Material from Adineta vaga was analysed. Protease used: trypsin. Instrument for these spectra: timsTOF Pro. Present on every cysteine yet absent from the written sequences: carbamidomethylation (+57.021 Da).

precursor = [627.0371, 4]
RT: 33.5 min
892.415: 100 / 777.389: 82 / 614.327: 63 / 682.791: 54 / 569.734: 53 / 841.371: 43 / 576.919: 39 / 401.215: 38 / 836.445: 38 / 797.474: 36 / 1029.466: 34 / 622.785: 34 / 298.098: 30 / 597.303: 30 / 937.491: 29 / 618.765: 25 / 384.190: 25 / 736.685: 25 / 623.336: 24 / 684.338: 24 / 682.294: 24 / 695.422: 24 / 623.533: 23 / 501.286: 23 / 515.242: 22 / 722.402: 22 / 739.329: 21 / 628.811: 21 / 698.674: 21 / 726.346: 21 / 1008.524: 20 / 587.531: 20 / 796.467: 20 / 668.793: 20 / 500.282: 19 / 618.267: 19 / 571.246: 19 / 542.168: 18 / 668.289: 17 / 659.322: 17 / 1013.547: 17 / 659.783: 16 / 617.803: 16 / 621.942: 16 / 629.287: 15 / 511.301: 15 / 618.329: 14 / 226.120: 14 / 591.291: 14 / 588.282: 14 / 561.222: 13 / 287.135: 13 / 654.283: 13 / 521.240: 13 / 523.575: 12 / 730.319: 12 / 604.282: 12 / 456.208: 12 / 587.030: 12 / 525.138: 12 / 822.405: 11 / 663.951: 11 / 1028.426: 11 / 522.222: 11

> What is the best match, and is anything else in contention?
CHDEPIRDDPQLHDYNVPER [secure]

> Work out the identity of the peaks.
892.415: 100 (y7) / 777.389: 82 (y6) / 614.327: 63 (y5) / 682.791: 54 (n/a) / 569.734: 53 (b9++) / 841.371: 43 (n/a) / 576.919: 39 (b14+++) / 401.215: 38 (y3) / 836.445: 38 (n/a) / 797.474: 36 (n/a) / 1029.466: 34 (y8) / 622.785: 34 (parent-NH3++++) / 298.098: 30 (b2) / 597.303: 30 (y5-NH3) / 937.491: 29 (n/a) / 618.765: 25 (b10++ isotope) / 384.190: 25 (y3-NH3) / 736.685: 25 (y18+++) / 623.336: 24 (n/a) / 684.338: 24 (y11++) / 682.294: 24 (b11++) / 695.422: 24 (n/a) / 623.533: 23 (n/a) / 501.286: 23 (n/a) / 515.242: 22 (y8++) / 722.402: 22 (n/a) / 739.329: 21 (n/a) / 628.811: 21 (n/a) / 698.674: 21 (n/a) / 726.346: 21 (n/a) / 1008.524: 20 (n/a) / 587.531: 20 (n/a) / 796.467: 20 (n/a) / 668.793: 20 (n/a) / 500.282: 19 (y4) / 618.267: 19 (b10++) / 571.246: 19 (n/a) / 542.168: 18 (b4) / 668.289: 17 (n/a) / 659.322: 17 (n/a) / 1013.547: 17 (n/a) / 659.783: 16 (n/a) / 617.803: 16 (n/a) / 621.942: 16 (n/a) / 629.287: 15 (n/a) / 511.301: 15 (n/a) / 618.329: 14 (n/a) / 226.120: 14 (internal PQ) / 591.291: 14 (internal PQLHD) / 588.282: 14 (n/a) / 561.222: 13 (b9-NH3++) / 287.135: 13 (y2-NH3) / 654.283: 13 (n/a) / 521.240: 13 (n/a) / 523.575: 12 (n/a) / 730.319: 12 (b12-NH3++) / 604.282: 12 (n/a) / 456.208: 12 (n/a) / 587.030: 12 (y19++++) / 525.138: 12 (n/a) / 822.405: 11 (n/a) / 663.951: 11 (n/a) / 1028.426: 11 (n/a) / 522.222: 11 (n/a)